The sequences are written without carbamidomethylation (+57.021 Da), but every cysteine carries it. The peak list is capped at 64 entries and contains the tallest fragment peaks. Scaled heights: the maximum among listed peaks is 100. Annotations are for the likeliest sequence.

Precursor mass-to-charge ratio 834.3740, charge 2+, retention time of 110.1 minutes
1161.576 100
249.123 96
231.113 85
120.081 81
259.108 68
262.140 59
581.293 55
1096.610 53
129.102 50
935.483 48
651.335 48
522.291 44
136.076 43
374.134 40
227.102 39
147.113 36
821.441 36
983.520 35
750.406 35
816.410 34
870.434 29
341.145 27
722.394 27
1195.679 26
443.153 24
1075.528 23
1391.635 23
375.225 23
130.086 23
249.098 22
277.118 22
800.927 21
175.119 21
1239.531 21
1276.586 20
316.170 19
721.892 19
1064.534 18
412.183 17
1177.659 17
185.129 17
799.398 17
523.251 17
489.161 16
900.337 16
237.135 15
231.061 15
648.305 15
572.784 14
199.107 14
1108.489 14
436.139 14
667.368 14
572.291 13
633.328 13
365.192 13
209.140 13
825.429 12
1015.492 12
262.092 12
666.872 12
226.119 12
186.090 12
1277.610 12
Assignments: 147.113: y1; 262.140: y2; 375.225: y3; 522.291: y4; 651.335: y5; 750.406: y6; 821.441: y7; 935.483: y8; 1064.534: y9; 1161.576: y10; 581.293: y10 2+; 1391.635: y12; 277.118: b2; 129.102: y1-H2O; 130.086: y1-NH3; 633.328: y5-H2O; 572.291: y10-H2O 2+; 572.784: y10-NH3 2+; 259.108: b2-H2O; 374.134: b3-H2O; 489.161: b4-H2O; 900.337: b8-H2O; 249.123: a2; 199.107: internal PE-CO; 227.102: internal PE; 231.061: internal DD; 341.145: internal PEN; 412.183: internal PENA; 120.081: imm. F
Ranked matches:
  EFDDPENAVEFLDK | 99%
PTMs: none | Precursor error: -1.7 ppm | Species: Nematostella vectensis | Measured neutral mass: 1666.733 Da | Order not shown by the fragments: E1-F2

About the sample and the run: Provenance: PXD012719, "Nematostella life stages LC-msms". Origin (species): Nematostella vectensis. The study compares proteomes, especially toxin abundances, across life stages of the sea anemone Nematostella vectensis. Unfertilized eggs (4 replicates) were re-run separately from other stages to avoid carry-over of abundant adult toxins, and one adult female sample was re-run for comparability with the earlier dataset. The protein sample was treated with trypsin for digestion. MS2 spectra: HCD, acquired on Q Exactive.